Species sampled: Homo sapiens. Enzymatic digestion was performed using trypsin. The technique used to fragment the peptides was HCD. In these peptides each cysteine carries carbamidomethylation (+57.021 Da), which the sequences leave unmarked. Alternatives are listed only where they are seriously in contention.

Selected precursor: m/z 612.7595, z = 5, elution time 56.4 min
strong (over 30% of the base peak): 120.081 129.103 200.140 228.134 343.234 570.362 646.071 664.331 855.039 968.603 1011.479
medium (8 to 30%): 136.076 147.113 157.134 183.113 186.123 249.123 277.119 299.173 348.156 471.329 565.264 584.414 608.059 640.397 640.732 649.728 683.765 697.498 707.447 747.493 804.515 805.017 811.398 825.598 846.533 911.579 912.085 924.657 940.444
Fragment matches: 147.113 is y1, 343.234 is y3, 471.329 is y4, 584.414 is y5, 697.498 is y6, 825.598 is y7, 924.657 is y8, 747.493 is y13++, 804.515 is y14++, 855.039 is y15++, 570.362 is y15+++, 911.579 is y16++, 608.059 is y16+++, 968.603 is y17++, 646.071 is y17+++, 683.765 is y18+++, 707.447 is y19+++, 186.123 is b2, 565.264 is b5, 664.331 is b6, 811.398 is b7, 940.444 is b8, 1011.479 is b9, 129.103 is y1-H2O, 846.533 is y15-NH3++, 200.140 is internal IN-CO, 228.134 is internal IN, 249.123 is internal FE-CO, 277.119 is internal FE, 299.173 is internal AIN, 348.156 is internal FEA, 120.081 is immonium F, 136.076 is immonium Y, 805.017 is y14++ isotope, 912.085 is y16++ isotope
Possible identities:
- GKYSEVFEAINITNNEKVVVKILKPVK, almost certain
Mods: none
Monoisotopic mass: 3058.7431 Da
Mass error: +5.9 ppm
Share of listed intensity explained: 92%
Order taken from the database: G1-K2, Y3-E5, N15-V19, P25-V26